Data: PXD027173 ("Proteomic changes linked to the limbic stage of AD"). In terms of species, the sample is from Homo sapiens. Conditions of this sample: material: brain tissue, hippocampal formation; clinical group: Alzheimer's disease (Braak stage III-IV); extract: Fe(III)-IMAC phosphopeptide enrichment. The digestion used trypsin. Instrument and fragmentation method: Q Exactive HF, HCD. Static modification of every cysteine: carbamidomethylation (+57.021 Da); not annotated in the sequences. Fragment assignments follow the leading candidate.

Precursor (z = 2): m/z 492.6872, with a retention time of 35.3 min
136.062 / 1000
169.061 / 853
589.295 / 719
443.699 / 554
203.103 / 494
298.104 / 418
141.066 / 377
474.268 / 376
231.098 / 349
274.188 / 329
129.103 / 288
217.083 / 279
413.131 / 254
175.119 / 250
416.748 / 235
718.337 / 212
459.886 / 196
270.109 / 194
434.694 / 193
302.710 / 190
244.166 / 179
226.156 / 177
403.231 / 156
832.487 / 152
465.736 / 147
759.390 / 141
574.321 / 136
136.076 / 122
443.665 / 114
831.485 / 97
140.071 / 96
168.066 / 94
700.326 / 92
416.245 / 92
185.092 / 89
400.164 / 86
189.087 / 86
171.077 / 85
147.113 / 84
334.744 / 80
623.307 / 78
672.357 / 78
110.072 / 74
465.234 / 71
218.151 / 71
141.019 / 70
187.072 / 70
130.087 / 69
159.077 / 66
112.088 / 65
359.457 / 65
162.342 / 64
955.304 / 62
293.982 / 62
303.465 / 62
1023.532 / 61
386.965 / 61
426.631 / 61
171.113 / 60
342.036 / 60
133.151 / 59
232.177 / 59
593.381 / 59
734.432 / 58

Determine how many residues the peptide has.
Its length is 8 residues.

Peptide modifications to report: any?
Yes (acetylation on the N-terminus and phosphorylation on S1).

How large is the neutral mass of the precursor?
With 1.00728 as the proton mass, (m/z − 1.00728) × 2 = 983.360 Da.

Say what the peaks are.
169.061 = b(2)-98 | 589.295 = y(5) | 443.699 = p-98^2+ | 298.104 = b(3)-98 | 474.268 = y(4) | 274.188 = y(2) | 413.131 = b(4)-98 | 175.119 = y(1) | 718.337 = y(6) | 403.231 = y(3) | 700.326 = y(6)-18 | 112.088 = immonium R-17

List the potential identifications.
  (+42.01)-S(+79.97)GEDAEVR, probability 0.99

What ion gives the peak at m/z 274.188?
m/z 274.188: y(2), the last 2 residues (VR), charge 1+.

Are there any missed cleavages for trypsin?
Count: 0.

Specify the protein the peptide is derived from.
Isoform 2 of Plectin (PLEC, Q15149-2), residues 2 to 9 (other genes whose proteins hold it: 1).

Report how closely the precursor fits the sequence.
The mass error is +0.1 ppm, as the calculated m/z is 492.6871.